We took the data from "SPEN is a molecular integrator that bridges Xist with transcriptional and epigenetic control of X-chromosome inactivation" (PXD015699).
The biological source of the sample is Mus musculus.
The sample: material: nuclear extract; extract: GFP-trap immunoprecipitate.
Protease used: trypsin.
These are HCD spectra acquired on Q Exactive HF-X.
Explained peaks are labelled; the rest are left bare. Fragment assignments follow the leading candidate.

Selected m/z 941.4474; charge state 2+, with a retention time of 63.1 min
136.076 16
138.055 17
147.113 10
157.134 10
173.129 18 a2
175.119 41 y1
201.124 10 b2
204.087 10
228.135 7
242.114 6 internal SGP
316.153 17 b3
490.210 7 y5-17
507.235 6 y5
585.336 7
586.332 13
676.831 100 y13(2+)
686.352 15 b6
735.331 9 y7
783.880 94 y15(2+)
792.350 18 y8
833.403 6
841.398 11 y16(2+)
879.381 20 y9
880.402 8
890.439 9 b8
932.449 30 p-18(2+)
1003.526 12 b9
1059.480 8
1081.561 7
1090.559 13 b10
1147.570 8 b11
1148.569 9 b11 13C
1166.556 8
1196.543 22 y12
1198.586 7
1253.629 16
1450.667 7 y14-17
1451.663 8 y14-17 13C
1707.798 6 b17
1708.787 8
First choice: SIDVDRGFLSGPMGSGMR
How sure: 99%
Modified residues: none | Molecular formula: C78H128N24O26S2 | Monoisotopic mass: 1880.8873 Da | Precursor error: -3.7 ppm | Matched intensity: 76% | Bonds covered: 10 of 17 | Protein match: Myelin expression factor 2 (Myef2, Q8C854)